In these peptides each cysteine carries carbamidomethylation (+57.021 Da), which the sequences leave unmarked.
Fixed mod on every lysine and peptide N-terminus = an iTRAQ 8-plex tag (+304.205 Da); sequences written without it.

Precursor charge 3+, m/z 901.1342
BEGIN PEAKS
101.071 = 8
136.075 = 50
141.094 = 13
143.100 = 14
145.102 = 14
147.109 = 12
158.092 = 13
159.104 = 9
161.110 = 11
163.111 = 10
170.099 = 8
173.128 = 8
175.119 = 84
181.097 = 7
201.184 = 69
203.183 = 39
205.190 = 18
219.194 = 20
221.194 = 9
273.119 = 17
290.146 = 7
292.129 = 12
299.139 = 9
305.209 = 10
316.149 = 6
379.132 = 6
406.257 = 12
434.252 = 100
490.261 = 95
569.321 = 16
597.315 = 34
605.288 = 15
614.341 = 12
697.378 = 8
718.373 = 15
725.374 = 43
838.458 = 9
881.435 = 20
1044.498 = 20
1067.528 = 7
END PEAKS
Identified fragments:
Q immonium 101.07
Y immonium 136.08
y1-NH3 158.09
y1 175.12
y2-NH3 273.12
y2 290.15
int. YQ 292.13
whole tag 305.21
int. LDS 316.15
a1 406.26
b1 434.25
y4 490.26
a2 569.32
b2 597.32
y5 605.29
a3 697.38
y6 718.37
b3 725.37
b4 838.46
y7 881.44
y8 1044.50
b6 1067.53
Sequences that fit:
1. EYQLNDSAKYYLDSLDR | confident
PTMs: only the fixed ones; Elemental formula: C106[13C]14H185N29[15N]2O39; Monoisotopic mass: 2700.3856 Da; Mass error: -1.8 ppm; Intensity explained: 68%; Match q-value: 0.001; Protein: Guanine nucleotide-binding protein G(o) subunit alpha (Gnao1, P59215); Protein positions: 146-162

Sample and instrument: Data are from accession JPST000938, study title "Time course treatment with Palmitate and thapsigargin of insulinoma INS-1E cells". The sample under study is from Rattus rattus. Sample details: material: INS-1E insulinoma cells; strain: INS-1E. Enzyme used for proteolysis: trypsin. Spectra were acquired by HCD fragmentation; the instrument was LTQ Orbitrap Velos.